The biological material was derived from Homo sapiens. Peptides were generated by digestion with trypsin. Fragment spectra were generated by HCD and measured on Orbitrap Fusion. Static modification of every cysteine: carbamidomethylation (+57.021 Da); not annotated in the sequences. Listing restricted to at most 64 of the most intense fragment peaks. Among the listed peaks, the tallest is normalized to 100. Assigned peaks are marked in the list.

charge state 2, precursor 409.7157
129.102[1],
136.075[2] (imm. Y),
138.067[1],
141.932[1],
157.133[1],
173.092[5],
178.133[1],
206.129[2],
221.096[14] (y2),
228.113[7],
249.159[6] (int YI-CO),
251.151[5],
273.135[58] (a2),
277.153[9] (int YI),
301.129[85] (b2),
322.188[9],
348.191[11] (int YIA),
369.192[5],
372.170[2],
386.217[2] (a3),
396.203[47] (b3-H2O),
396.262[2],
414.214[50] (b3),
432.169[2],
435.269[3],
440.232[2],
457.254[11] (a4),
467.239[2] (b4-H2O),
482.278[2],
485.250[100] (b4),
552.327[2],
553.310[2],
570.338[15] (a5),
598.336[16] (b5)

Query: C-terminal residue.
Alanine (A)

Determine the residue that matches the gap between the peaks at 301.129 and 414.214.
The observed gap, 113.085, agrees with the residue mass of leucine or isoleucine (L/I), 113.084.

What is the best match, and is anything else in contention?
* HYIAIMA: 0.85

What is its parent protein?
Sestrin-2 (SESN2, P58004), residues 113 to 119 (other genes whose proteins hold it: 1).

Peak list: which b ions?
b2, b3, b4 and b5.

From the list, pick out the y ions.
y2.

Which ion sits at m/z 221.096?
The m/z 221.096 peak is y2, meaning the last 2 residues (MA), charge 1+.